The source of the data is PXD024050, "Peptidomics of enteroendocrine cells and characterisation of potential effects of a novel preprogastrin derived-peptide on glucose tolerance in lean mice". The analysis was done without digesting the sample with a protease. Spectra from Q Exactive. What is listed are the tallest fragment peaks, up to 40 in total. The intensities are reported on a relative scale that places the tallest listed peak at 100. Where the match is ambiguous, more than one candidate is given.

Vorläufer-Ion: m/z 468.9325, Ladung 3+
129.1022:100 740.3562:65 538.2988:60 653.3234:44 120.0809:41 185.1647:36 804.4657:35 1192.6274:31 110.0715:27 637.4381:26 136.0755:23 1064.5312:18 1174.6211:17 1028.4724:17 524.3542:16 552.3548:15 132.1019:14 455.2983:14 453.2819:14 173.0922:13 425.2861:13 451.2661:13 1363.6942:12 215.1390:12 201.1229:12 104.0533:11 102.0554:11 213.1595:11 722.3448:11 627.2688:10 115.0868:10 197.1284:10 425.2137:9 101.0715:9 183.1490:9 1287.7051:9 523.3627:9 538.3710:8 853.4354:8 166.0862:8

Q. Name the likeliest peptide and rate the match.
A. VLKGGPLSDSYRL
Estimated confidence: 99%
Not ruled out: nothing close

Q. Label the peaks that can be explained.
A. [(132.1019, "y1 +L"), (451.2661, "y3 +YR"), (538.2988, "y4 +S"), (653.3234, "y5 +D"), (740.3562, "y6 +S"), (853.4354, "y7 +L"), (1064.5312, "y10 +GGP"), (1192.6274, "y11 +K"), (213.1595, "b2 +VL"), (455.2983, "b5 +KGG"), (552.3548, "b6 +P"), (722.3448, "y6-H2O"), (1174.6211, "y11-H2O"), (1287.7051, "y12-H2O"), (185.1647, "a2"), (524.3542, "a6"), (201.1229, "internal LS"), (136.0755, "Imm-Y")]

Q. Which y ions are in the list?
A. y1, y3, y4, y5, y6, y7, y10 and y11.

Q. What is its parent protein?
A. Carbonic anhydrase 2 (Ca2, P00920), residues 78 to 90; the same sequence is also encoded elsewhere (other genes: 1).

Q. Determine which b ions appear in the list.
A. b2, b5 and b6.

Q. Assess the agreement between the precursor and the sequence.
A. From the calculated m/z, 468.9330, an error of -1.1 ppm follows.